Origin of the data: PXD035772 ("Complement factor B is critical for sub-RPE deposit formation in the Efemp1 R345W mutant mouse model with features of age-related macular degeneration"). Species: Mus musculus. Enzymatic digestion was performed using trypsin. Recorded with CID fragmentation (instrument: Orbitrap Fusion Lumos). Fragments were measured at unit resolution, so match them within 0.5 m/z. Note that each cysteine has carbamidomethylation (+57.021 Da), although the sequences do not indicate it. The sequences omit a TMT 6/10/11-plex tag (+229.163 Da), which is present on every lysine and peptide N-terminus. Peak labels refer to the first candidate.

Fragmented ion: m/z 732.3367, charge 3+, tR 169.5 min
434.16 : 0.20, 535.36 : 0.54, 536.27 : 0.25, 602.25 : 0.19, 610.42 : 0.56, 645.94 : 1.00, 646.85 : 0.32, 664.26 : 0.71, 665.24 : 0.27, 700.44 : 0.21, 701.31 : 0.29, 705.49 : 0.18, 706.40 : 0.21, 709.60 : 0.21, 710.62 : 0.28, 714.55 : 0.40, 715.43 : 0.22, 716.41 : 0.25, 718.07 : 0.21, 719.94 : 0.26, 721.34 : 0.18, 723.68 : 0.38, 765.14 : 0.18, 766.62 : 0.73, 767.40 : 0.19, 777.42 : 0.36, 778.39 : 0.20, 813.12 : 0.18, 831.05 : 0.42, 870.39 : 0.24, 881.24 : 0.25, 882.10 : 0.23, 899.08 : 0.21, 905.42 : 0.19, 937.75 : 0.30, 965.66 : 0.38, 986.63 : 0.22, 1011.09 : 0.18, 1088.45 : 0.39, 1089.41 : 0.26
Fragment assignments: y3 434.16, y4 535.36, y5 664.26, y6 777.42, y7 905.42, b7 1088.45, b8++ 610.42, b9++ 645.94, b11++ 766.62, b12++ 831.05, b15++ 1011.09, y4 isotope 536.27, y5 isotope 665.24, y6 isotope 778.39, b7 isotope 1089.41
Putative peptide: PWDDETDMAQLETCVR - 90%
Mods: only the fixed ones
Mass error: +0.4 ppm
Share of listed intensity explained: 50%
Neutral mass: 2193.988 Da
Order not fixed by the main ion series: P1-D7, C14-V15